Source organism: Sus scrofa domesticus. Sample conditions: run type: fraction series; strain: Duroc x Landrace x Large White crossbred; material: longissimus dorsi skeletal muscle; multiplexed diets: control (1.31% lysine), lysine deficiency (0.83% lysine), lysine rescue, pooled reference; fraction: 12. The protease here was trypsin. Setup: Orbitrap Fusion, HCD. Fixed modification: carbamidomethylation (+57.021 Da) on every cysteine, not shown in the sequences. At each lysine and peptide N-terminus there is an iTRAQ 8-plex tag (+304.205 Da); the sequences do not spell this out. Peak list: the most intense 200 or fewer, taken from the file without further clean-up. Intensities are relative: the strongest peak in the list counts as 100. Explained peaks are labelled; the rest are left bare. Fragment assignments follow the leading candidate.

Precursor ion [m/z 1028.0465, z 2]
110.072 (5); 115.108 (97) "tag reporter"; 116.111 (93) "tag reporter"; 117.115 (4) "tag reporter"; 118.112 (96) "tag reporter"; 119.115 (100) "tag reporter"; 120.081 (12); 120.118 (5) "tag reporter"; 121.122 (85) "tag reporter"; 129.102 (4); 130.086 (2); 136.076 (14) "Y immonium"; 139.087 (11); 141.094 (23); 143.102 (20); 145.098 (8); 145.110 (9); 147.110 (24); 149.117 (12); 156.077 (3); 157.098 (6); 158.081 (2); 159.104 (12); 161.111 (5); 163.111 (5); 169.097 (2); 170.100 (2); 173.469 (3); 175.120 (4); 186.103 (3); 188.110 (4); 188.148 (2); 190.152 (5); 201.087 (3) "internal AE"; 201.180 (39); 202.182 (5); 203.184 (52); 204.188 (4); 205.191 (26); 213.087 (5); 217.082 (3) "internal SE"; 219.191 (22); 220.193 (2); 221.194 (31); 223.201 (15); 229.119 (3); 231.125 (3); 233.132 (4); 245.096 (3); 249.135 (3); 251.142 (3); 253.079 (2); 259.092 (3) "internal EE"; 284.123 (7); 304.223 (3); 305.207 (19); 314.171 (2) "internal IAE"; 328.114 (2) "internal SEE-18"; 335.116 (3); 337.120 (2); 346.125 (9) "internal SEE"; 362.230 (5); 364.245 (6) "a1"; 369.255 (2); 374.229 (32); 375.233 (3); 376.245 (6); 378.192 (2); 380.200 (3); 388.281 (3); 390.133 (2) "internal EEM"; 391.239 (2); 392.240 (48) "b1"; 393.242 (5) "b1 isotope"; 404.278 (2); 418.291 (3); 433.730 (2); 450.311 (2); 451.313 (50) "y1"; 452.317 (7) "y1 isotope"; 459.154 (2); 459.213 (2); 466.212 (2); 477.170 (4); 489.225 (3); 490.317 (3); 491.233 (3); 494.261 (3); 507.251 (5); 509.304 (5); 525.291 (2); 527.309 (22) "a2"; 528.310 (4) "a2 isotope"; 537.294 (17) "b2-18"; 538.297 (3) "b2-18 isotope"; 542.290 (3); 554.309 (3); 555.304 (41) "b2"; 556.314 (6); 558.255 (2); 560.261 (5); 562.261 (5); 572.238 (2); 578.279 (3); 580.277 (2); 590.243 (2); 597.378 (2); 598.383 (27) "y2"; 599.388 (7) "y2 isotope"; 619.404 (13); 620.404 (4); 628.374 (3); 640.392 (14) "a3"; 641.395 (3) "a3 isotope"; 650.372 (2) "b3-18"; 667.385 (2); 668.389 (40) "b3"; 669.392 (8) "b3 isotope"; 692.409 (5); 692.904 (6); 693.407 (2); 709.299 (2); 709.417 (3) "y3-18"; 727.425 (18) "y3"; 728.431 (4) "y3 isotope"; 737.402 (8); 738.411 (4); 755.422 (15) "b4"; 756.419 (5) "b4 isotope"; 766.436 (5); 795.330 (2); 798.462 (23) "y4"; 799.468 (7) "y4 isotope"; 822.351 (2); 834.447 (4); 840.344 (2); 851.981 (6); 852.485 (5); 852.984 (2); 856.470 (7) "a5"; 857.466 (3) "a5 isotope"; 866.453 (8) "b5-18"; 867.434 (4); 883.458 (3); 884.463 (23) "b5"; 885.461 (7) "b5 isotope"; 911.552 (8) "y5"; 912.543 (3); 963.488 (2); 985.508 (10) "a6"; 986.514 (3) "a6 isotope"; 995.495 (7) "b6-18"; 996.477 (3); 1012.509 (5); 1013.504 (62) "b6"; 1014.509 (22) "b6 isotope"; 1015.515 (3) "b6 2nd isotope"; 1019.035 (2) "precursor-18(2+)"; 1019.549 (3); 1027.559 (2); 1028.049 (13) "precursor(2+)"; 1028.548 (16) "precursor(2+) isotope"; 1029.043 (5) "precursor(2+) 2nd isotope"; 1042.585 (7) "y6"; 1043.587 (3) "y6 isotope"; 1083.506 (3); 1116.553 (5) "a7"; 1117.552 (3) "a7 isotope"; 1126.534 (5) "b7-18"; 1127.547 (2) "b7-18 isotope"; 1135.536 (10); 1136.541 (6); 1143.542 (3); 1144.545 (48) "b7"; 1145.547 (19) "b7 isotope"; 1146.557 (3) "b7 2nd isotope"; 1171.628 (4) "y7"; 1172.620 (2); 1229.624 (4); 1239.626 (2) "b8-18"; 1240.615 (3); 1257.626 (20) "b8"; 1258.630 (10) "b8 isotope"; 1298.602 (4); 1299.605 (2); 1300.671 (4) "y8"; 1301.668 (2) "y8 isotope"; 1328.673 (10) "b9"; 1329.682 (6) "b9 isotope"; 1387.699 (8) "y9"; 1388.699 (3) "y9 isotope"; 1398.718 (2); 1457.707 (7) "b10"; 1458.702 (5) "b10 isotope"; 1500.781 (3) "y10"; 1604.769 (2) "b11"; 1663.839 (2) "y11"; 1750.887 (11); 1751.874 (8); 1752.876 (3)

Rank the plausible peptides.
SYLSEEMIAEFK (high, 99%)

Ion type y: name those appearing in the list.
y1, y2, y3, y4, y5, y6, y7, y8, y9, y10 and y11.

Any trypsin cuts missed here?
Missed cleavages: none.

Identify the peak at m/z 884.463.
At m/z 884.463: b5, corresponding to the first 5 residues (SYLSE), charge 1+.